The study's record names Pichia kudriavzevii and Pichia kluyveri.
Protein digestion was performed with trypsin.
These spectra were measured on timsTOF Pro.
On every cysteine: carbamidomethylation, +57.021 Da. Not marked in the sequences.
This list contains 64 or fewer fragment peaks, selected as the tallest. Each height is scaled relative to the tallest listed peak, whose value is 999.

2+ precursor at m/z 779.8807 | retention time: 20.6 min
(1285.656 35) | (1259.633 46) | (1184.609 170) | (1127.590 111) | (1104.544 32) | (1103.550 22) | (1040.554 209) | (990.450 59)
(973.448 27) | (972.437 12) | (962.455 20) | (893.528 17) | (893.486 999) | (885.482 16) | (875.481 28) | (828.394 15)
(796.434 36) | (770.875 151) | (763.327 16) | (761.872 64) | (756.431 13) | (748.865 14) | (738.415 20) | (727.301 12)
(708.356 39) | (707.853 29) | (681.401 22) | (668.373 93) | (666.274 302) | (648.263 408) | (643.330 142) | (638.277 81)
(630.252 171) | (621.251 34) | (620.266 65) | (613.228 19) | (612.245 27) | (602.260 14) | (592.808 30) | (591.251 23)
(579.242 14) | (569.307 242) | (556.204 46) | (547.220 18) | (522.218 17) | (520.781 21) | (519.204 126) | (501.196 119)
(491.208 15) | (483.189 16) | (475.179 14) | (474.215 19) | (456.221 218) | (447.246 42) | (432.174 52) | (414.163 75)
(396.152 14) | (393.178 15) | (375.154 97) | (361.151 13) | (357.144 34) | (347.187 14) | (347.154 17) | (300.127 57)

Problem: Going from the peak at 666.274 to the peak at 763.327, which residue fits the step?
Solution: The gap amounts to 97.053; the matching residue is proline (P) at residue mass 97.053.

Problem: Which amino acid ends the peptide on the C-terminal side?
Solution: Histidine [H].

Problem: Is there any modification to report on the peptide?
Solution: No, nothing to report.

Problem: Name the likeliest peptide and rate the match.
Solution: GSETGSFPQVLGVSGH
Confidence in the match: 0.99
Other possibilities: nothing close

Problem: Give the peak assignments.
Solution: 300.13 -> y3, 347.15 -> a4, 357.14 -> b4-H2O, 375.15 -> b4, 393.18 -> internal-TGSF, 414.16 -> b5-H2O, 432.17 -> b5, 447.25 -> y9++, 456.22 -> y5, 491.21 -> a6, 501.20 -> b6-H2O, 519.20 -> b6, 520.78 -> y10++, 569.31 -> y6, 592.81 -> y12++, 638.28 -> a7, 643.33 -> y13++, 648.26 -> b7-H2O, 666.27 -> b7, 668.37 -> y7, 707.85 -> y14++, 708.36 -> y14++ iso1, 763.33 -> b8, 770.88 -> prec-H2O++, 796.43 -> y8, 875.48 -> y9-H2O, 893.49 -> y9, 962.46 -> a10, 972.44 -> b10-H2O, 990.45 -> b10, 1040.55 -> y10, 1127.59 -> y11, 1184.61 -> y12, 1259.63 -> b13, 1285.66 -> y13

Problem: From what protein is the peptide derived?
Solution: Cell wall protein RHD3 (BOH78_0637, A0A099P556, Pichia kudriavzevii), residues 71 to 86.